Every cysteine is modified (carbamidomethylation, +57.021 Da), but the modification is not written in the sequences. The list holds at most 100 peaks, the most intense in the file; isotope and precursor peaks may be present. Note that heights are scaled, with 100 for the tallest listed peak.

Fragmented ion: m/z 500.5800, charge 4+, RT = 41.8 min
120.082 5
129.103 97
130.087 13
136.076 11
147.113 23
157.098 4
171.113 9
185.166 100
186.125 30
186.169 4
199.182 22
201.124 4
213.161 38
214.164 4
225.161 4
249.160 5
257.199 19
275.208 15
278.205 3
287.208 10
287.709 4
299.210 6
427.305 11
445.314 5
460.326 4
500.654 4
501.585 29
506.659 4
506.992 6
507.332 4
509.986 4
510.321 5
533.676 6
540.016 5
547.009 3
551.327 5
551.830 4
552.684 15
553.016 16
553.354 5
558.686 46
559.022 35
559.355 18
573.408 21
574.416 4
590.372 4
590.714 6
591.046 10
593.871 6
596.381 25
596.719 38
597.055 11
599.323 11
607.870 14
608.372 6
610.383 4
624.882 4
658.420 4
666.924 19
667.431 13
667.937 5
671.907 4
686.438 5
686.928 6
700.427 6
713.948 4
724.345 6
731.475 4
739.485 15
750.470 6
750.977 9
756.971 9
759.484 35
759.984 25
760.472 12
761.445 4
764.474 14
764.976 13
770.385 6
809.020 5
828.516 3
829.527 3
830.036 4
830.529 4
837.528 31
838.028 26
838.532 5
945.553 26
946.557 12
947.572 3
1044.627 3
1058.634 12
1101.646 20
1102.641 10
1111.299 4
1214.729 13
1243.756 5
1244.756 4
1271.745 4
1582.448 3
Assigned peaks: 129.10 y1-H2O, 130.09 y1-NH3, 136.08 imm. Y, 147.11 y1, 157.10 GV internal, 171.11 IG internal, 185.17 a2, 186.13 GK internal, 186.17 a2 M+1, 213.16 b2, 214.16 b2 M+1, 257.20 y2-H2O, 275.21 y2, 287.21 y5^2, 287.71 y5^2 M+1, 299.21 GKL internal, 427.31 LGKK internal, 460.33 y4, 506.66 y13^3, 506.99 y13^3 M+1, 558.69 y15^3, 559.02 y15^3 M+1, 559.36 y15^3 M+2, 573.41 y5, 574.42 y5 M+1, 596.38 y16^3, 596.72 y16^3 M+1, 597.06 y16^3 M+2, 610.38 y10^2, 666.92 y11^2, 667.43 y11^2 M+1, 667.94 y11^2 M+2, 713.95 b13^2, 750.47 y13-H2O^2, 750.98 y13-NH3^2, 759.48 y13^2, 759.98 y13^2 M+1, 809.02 y14^2, 828.52 y15-H2O^2, 837.53 y15^2, 838.03 y15^2 M+1, 838.53 y15^2 M+2
Best candidate: VLIGVGKLLRVYDLGKKK (confidence 90%)
Mods: none
Calculated monoisotopic mass: 1998.2718 Da
Bond coverage: 10 of 17
Protein: Splicing factor 3B subunit 3 (SF3B3, Q15393)
Species: Homo sapiens
Order not shown by the fragments: V1-L2, G6-K7, L9-D13, G15-K16

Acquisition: Taxonomy: Homo sapiens. Digestion enzyme: trypsin. Fragmentation mode: HCD.